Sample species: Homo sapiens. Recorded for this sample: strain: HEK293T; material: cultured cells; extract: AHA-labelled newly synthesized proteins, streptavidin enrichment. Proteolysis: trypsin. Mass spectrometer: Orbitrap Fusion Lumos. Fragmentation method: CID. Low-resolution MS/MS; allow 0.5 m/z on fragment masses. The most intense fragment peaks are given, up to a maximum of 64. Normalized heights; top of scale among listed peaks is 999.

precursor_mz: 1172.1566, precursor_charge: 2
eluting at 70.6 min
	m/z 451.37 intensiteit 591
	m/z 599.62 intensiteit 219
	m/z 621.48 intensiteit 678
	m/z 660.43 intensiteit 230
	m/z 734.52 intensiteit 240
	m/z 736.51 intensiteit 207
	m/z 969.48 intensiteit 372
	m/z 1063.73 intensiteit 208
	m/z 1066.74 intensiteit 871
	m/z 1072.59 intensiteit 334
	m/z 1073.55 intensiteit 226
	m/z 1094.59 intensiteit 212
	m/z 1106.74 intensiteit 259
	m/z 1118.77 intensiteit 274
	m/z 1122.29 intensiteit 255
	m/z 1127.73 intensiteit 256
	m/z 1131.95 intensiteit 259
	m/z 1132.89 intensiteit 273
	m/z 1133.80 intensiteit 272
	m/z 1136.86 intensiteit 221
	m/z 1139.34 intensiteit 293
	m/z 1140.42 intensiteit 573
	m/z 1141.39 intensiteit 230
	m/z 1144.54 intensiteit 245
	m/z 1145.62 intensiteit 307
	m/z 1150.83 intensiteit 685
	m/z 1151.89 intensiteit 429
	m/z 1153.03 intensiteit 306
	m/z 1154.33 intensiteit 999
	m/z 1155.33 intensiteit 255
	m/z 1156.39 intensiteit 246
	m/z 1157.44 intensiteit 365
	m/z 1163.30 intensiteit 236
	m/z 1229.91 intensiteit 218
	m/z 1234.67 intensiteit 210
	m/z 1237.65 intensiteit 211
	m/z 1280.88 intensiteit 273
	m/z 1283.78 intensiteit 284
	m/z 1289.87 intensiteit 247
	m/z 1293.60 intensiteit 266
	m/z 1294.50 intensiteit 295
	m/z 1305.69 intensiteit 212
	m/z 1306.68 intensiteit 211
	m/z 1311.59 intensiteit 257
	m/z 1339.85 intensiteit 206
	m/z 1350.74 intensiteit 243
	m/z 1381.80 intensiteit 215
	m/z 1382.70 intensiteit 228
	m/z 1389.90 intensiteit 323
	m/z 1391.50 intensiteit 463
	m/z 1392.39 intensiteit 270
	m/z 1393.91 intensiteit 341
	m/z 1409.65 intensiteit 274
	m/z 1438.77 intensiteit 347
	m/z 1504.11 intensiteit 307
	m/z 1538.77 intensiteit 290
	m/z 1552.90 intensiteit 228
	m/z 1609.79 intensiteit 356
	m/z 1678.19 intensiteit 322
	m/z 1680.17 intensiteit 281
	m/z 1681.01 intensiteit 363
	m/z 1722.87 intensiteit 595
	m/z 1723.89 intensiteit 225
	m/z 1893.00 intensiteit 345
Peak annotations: 451.37 [y1]; 621.48 [y3]; 660.43 [b3]; 734.52 [y4]; 1063.73 [b7]; 1106.74 [y8]; 1163.30 [parent-H2O++]; 1237.65 [b9]; 1280.88 [y10]; 1381.80 [y11]; 1382.70 [y11 13C]; 1409.65 [b11]; 1438.77 [y12]; 1538.77 [b12]; 1552.90 [y13]; 1609.79 [b13]; 1722.87 [b14]; 1723.89 [b14 13C]; 1893.00 [b16]
Proposed peptides:
1. [TMTpro]-ELLMNGTSSTAEAIGLK[TMTpro]	almost certain, 99%
Error: -1.1 ppm
Backbone bonds with an ion: 11 of 16
Species: Homo sapiens
Measured neutral mass: 2342.299 Da
Residues whose order the peaks leave open: E1-L3, T10-A11, G15-L16